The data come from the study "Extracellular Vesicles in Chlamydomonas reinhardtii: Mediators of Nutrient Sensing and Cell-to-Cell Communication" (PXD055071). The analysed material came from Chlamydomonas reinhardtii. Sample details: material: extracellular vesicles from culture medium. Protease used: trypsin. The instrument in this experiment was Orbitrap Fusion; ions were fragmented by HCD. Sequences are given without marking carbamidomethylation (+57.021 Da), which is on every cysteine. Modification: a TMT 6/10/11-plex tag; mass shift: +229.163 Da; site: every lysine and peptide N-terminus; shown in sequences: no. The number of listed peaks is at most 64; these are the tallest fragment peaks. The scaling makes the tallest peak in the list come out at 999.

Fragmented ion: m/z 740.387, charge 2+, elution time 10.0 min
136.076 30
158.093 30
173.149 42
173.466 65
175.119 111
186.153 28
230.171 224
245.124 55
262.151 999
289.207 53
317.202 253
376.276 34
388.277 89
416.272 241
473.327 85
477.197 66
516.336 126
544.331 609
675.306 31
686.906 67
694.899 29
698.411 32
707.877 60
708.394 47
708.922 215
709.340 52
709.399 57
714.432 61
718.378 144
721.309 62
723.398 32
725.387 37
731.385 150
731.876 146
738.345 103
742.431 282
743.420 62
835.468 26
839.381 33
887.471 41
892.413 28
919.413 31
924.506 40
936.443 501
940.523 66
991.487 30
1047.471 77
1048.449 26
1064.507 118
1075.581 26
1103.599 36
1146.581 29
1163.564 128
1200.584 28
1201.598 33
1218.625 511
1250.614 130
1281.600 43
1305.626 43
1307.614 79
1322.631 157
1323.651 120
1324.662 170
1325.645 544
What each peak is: 175.119 = y1, 262.151 = y2, 738.345 = y6, 839.381 = y7, 936.443 = y8, 1064.507 = y9, 1163.564 = y10, 317.202 = b1, 416.272 = b2, 544.331 = b3, 742.431 = b5, 940.523 = b7, 1103.599 = b8, 1218.625 = b9, 158.093 = y1-NH3, 245.124 = y2-NH3, 721.309 = y6-NH3, 919.413 = y8-NH3, 1047.471 = y9-NH3, 1201.598 = b9-NH3, 289.207 = a1, 388.277 = a2, 516.336 = a3, 714.432 = a5, 731.385 = prec-H2O 2+, 731.876 = prec-NH3 2+, 477.197 = PTYD internal, 136.076 = immonium Y, 230.171 = cleaved tag
Suggested sequence: SVQPTPTYDSR
Estimated probability: 99%
Not ruled out: nothing close
Mods: only the fixed ones
Calculated monoisotopic mass: 1478.7568 Da
Intensity explained: 66%
Bond coverage: 9 of 10
Protein's organism: Chlamydomonas reinhardtii
Measured neutral mass: 1478.759 Da
Specificity: one end was not made by the enzyme